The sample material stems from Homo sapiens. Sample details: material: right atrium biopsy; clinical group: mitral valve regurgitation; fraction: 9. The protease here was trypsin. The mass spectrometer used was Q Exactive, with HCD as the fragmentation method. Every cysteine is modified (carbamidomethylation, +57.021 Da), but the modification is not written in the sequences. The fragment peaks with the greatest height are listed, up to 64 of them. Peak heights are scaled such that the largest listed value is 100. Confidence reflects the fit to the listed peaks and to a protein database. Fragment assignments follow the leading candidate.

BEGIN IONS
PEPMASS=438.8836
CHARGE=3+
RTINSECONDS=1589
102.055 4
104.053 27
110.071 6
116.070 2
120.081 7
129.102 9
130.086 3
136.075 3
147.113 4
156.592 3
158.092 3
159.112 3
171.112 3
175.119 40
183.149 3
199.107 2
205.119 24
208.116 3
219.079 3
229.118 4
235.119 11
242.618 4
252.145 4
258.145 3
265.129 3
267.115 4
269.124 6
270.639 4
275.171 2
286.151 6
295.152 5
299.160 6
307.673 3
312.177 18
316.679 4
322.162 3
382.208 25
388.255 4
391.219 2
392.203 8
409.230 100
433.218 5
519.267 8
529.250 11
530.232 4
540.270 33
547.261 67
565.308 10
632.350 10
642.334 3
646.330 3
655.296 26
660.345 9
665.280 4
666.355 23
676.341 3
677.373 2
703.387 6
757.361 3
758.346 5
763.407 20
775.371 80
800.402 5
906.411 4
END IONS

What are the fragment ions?
102.055 a1; 104.053 immonium M; 110.071 immonium H; 120.081 immonium F; 156.592 y2++; 158.092 y1-NH3; 175.119 y1; 205.119 y3++; 229.118 ID internal; 235.119 PH internal; 265.129 b4-H2O++; 269.124 b2-NH3; 270.639 y4++; 286.151 b2; 295.152 y2-NH3; 312.177 y2; 322.162 b5-NH3++; 391.219 y3-H2O; 392.203 y3-NH3; 409.230 y3; 433.218 b3; 519.267 a4; 529.250 b4-H2O; 530.232 b4-NH3; 540.270 y4; 547.261 b4; 632.350 a5; 642.334 b5-H2O; 655.296 y5; 660.345 b5; 757.361 b6-H2O; 758.346 b6-NH3; 775.371 b6; 906.411 b7

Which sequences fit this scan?
#1 ERFNIDMPHR (almost certain)

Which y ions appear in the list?
y1, y2, y3, y4 and y5.

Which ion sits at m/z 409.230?
The m/z 409.230 peak is y3, meaning the last 3 residues (PHR), charge 1+.

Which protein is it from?
Protein kinase C delta type (PRKCD, Q05655), residues 223 to 232.